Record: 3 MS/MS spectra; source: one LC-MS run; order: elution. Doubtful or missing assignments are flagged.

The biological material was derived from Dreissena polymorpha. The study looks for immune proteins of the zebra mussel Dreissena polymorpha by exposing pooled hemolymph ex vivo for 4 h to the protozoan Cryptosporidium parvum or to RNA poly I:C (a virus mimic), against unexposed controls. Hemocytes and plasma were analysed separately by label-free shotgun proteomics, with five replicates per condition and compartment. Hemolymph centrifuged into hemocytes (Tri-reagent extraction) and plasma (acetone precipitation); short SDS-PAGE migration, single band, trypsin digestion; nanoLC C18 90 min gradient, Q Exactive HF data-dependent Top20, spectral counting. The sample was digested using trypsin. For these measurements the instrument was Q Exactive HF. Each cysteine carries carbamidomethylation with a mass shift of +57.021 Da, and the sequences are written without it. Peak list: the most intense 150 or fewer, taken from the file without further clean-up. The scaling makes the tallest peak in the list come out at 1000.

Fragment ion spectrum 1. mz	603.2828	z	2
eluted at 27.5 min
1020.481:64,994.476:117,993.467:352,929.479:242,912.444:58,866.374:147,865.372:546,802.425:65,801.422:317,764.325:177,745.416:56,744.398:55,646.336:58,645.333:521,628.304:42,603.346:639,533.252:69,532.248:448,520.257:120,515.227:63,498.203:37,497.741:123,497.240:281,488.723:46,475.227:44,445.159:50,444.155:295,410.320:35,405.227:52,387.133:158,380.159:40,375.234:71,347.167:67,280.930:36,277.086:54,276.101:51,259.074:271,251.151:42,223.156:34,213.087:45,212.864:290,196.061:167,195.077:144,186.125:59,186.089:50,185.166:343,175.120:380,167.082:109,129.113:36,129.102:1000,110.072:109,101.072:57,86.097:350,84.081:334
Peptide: EM[Oxidation]QGVLGEGNR - more likely than not, 75% / none of these - less likely, 25%
Fragment assignments: 86.097 = L/I immonium, 101.072 = Q immonium, 129.113 = R immonium, 175.120 = y1, 186.089 = int QG, 213.087 = b2-64, 259.074 = b2-18, 276.101 = int M[Oxidation]Q, 277.086 = b2, 387.133 = b3-18, 444.155 = b4-18, 445.159 = b4-18 isotope, 475.227 = y4, 497.240 = b5-64, 515.227 = y5-17, 532.248 = y5, 533.252 = y5 isotope, 628.304 = y6-17, 645.333 = y6, 646.336 = y6 isotope, 744.398 = y7, 801.422 = y8, 802.425 = y8 isotope, 929.479 = y9

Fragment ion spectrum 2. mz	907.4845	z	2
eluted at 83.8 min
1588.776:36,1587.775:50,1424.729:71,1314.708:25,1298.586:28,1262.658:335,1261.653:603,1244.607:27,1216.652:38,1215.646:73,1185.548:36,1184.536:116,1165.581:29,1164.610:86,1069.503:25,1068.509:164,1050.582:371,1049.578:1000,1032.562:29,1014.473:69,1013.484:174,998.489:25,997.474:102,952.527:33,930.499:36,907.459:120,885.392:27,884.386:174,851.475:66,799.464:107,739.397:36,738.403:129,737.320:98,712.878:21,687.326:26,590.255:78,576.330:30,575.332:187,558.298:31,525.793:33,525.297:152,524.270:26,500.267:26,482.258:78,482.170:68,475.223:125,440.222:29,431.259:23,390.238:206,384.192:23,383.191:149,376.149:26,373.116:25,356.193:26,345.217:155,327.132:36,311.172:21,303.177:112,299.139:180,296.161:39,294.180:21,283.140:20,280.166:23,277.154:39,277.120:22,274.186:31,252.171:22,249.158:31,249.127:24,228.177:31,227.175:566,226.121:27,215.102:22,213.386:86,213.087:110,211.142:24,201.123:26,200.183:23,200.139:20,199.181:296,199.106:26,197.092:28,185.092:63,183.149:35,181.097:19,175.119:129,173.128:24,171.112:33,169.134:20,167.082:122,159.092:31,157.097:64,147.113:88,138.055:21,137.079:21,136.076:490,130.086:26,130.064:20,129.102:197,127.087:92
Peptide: ILYYPDPTLYPFGVR - more likely than not, 75% / none of these - less likely, 25%
Fragment assignments: 129.102 = int GV-28, 136.076 = Y immonium, 137.079 = Y immonium isotope, 157.097 = int GV, 171.112 = int PT-28, 175.119 = y1, 181.097 = int PT-18, 185.092 = int PD-28, 199.106 = int PT, 199.181 = a2, 200.183 = a2 isotope, 213.087 = int PD, 227.175 = b2, 228.177 = b2 isotope, 249.158 = int LY-28, 274.186 = y2, 277.154 = int LY, 299.139 = int YY-28, 327.132 = int YY, 376.149 = int YPD, 390.238 = b3, 524.270 = int PDPTL, 525.297 = y9^2, 558.298 = y5-17, 575.332 = y5, 712.878 = y12^2, 738.403 = y6, 851.475 = y7, 952.527 = y8, 1032.562 = y9-17, 1049.578 = y9, 1050.582 = y9 isotope, 1164.610 = y10, 1244.607 = y11-17, 1261.653 = y11, 1262.658 = y11 isotope, 1424.729 = y12, 1587.775 = y13, 1588.776 = y13 isotope

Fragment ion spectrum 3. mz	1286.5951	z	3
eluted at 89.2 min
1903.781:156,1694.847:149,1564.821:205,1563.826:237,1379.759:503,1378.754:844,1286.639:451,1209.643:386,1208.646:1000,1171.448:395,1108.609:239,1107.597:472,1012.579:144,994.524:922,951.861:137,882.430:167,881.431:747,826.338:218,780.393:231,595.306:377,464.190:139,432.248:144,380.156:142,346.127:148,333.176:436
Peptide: EMEAHDLGCGAGGGTNSEEIFMNAGLTILTNAYVDAK at M+1 - highly likely, 90%
Formula: C162H254N44O59S3
Backbone bonds with an ion: 13 of 36
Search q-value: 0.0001
Protein match: Alpha-2-macroglobulin domain-containing protein (DPMN_092858, A0A9D4L237)
Organism: Dreissena polymorpha
Fragment assignments: 333.176 = y3, 432.248 = y4, 595.306 = y5, 780.393 = y7, 826.338 = b7, 881.431 = y8, 882.430 = y8 isotope, 951.861 = b19^2, 994.524 = y9, 1107.597 = y10, 1108.609 = y10 isotope, 1171.448 = b11, 1208.646 = y11, 1209.643 = y11 isotope, 1378.754 = y13, 1379.759 = y13 isotope, 1563.826 = y15, 1564.821 = y15 isotope